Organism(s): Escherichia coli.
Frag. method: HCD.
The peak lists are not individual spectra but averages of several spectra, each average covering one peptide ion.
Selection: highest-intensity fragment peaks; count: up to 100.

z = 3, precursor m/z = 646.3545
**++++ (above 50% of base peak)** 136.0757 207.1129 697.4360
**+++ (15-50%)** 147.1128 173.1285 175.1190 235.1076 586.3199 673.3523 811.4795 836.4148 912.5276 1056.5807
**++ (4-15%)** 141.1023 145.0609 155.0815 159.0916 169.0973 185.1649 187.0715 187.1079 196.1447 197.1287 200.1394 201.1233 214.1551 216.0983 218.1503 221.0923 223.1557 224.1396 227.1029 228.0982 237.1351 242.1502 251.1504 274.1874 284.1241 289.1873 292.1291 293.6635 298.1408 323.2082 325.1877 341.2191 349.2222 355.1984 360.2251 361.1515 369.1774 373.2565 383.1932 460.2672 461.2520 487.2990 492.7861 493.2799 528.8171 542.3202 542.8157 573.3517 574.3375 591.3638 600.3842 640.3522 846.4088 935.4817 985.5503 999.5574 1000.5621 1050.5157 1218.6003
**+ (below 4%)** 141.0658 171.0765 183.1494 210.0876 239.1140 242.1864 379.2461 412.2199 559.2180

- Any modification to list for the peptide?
  No modification to report.

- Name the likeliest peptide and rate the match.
  1. QLVHLKPADVYSPEAAAK, probability 0.99

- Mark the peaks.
  147.1128	y1
218.1503	y2
289.1873	y3
360.2251	y4
586.3199	y6
293.6635	y6^2+
673.3523	y7
836.4148	y8
935.4817	y9
1050.5157	y10
1218.6003	y12
242.1502	b2
341.2191	b3
591.3638	b5
200.1394	y2-18
201.1233	y2-17
224.1396	b2-18
323.2082	b3-18
460.2672	b4-18
461.2520	b4-17
573.3517	b5-18
574.3375	b5-17
985.5503	b9-17
492.7861	b9-18^2+
493.2799	b9-17^2+
542.3202	b10-18^2+
542.8157	b10-17^2+
214.1551	a2
640.3522	precursor-18^3+
284.1241	internal PAD
298.1408	internal PEA
369.1774	internal PEAA
379.2461	internal HLK
383.1932	internal PADV
412.2199	internal KPAD
136.0757	Y immonium

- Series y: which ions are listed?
  y1, y2, y3, y4, y6, y7, y8, y9, y10 and y12.

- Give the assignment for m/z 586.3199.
  The peak at m/z 586.3199 is assigned to y6, which represents the last 6 residues (PEAAAK), charge 1+.

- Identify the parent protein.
  Aerobic respiration control sensor protein ArcB (arcB, P0AEC3), residues 194 to 211.

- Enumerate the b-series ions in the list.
  b2, b3 and b5.